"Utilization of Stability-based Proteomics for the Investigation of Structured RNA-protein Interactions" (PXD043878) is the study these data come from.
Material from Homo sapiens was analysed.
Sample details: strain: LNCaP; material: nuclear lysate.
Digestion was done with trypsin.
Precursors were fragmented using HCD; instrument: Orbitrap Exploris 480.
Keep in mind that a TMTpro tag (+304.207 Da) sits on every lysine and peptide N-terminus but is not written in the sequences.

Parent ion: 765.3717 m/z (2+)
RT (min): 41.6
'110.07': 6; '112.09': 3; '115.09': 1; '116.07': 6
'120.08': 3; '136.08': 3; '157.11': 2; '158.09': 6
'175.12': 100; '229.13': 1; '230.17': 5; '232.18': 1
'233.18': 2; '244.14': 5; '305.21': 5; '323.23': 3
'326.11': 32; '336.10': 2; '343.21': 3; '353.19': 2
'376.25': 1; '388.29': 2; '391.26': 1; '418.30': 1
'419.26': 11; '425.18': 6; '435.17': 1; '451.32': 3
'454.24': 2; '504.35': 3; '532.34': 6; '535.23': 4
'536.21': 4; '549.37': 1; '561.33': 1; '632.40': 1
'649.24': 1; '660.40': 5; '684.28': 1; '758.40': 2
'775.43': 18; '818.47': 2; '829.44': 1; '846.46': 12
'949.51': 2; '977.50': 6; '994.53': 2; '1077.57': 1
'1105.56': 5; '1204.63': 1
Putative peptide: NLQDAMQVC[+47.9847]R
Confidence in the match: fairly high, 90%
Mods: trioxidation on C9 | Elemental formula: C54[13C]7H105N17[15N]2O22S2 | Backbone bonds with an ion: 9 of 9 | From protein: T-complex protein 1 subunit gamma (CCT3, P49368) | Observed mass: 1528.729 Da | Residues whose order the peaks leave open: none
Interpreted peaks:
112.09,R-17 immonium
157.11,y1-18
158.09,y1-17
175.12,y1
305.21,intact tag
326.11,y2
391.26,a1
419.26,b1
425.18,y3
504.35,a2
532.34,b2
535.23,y4-18
536.21,y4-17
632.40,a3
660.40,b3
684.28,y5
758.40,b4-17
775.43,b4
818.47,a5
829.44,b5-17
846.46,b5
949.51,a6
977.50,b6
1077.57,a7
1105.56,b7
1204.63,b8